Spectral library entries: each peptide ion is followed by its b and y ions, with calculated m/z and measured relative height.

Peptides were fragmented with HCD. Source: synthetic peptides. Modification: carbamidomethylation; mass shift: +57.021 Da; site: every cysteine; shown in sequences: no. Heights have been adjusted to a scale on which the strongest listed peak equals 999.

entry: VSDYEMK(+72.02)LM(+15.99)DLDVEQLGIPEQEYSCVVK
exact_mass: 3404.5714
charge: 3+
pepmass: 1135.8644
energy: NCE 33
mass: [147.113, 173.128, 187.108, 246.181, 302.135, 345.250, 465.198, 594.241, 704.842, 707.317, 725.281, 925.397, 1038.481, 1185.517, 1300.544, 1408.678, 1413.628, 1528.655]
rel: [496, 200, 346, 316, 398, 110, 120, 523, 187, 114, 547, 999, 577, 374, 364, 339, 178, 733]
assignment: ["y1", "y3^2+", "b2", "y2", "b3", "y3", "b4", "b5", "y12^2+", "b11^2+", "b6", "b7", "b8", "b9", "b10", "y12", "b11", "b12"]

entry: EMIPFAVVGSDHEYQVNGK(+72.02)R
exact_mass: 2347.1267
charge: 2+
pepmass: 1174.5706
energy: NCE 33
mass: [175.119, 261.090, 374.174, 375.235, 432.257, 546.299, 645.368, 689.333, 731.339, 773.426, 780.874, 788.401, 830.408, 865.926, 936.490, 939.461, 987.987, 1044.529, 1065.532, 1202.591, 1317.618, 1404.650, 1461.672, 1560.740, 1659.808, 1730.846, 1877.914, 1974.967]
rel: [211, 623, 62, 43, 94, 175, 121, 58, 78, 142, 106, 58, 92, 132, 293, 48, 669, 56, 137, 546, 178, 185, 999, 623, 259, 121, 52, 200]
assignment: ["y1", "b2", "b3", "y2", "y3", "y4", "y5", "b6", "y12^2+", "y6", "y13^2+", "b7", "y14^2+", "y15^2+", "y7", "y16^2+", "y17^2+", "y18^2+", "y8", "y9", "y10", "y11", "y12", "y13", "y14", "y15", "y16", "y17"]

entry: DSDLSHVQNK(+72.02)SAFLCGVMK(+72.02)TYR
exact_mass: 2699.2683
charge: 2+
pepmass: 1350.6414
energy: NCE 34
mass: [175.119, 318.093, 338.182, 439.230, 518.209, 639.346, 655.268, 754.337, 770.387, 882.395, 926.476, 1196.554]
rel: [537, 211, 308, 233, 166, 108, 999, 892, 300, 357, 319, 249]
assignment: ["y1", "b3", "y2", "y3", "b5", "y4", "b6", "b7", "y5", "b8", "y7", "b10"]

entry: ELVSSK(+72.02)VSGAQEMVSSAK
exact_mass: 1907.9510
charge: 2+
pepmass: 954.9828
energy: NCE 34
mass: [147.113, 243.134, 305.182, 342.202, 392.214, 429.234, 491.282, 622.323, 751.365, 879.424, 950.461, 1007.483, 1094.515, 1193.583, 1393.699, 1480.731, 1567.763]
rel: [134, 545, 92, 141, 341, 76, 171, 110, 97, 120, 90, 268, 999, 551, 160, 135, 173]
assignment: ["y1", "b2", "y3", "b3", "y4", "b4", "y5", "y6", "y7", "y8", "y9", "y10", "y11", "y12", "y13", "y14", "y15"]